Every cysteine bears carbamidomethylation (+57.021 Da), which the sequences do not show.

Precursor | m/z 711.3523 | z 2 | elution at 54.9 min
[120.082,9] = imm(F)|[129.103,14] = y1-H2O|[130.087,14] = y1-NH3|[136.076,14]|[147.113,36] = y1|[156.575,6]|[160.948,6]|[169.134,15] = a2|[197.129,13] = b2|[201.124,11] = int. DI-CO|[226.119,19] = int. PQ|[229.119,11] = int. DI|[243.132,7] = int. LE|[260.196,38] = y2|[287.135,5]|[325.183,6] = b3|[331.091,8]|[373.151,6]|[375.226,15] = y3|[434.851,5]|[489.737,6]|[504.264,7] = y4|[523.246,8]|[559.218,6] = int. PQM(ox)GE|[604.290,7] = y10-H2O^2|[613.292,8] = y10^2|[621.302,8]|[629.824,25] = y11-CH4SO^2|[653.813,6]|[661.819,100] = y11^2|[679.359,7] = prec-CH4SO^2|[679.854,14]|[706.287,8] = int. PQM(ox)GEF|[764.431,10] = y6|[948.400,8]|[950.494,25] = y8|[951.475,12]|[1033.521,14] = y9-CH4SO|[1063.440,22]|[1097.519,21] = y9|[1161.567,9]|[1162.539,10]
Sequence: VPQM(ox)GEFLEDIK
Estimated probability: 99%
Mods: oxidation on M4
Chemical formula: C63H100N14O21S
Monoisotopic mass: 1420.6908 Da
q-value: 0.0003
From protein: Glucanase (AO090038000439, Q2U2I8)
Protein positions: 189-200
Taxon: Aspergillus oryzae
Neutral mass: 1420.690 Da
Residues whose order the peaks leave open: G5-E6, F7-L8

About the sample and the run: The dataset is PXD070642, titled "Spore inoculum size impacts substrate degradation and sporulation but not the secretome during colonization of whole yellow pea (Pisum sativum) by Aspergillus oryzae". Species in the dataset: Lathyrus oleraceus and Aspergillus oryzae RIB40. Experimental condition: material: aqueous extract of colonized pea; time: 7 days; medium: whole yellow pea (solid-state fermentation). Digestion enzyme: trypsin. MS/MS acquired on Orbitrap Exploris 480.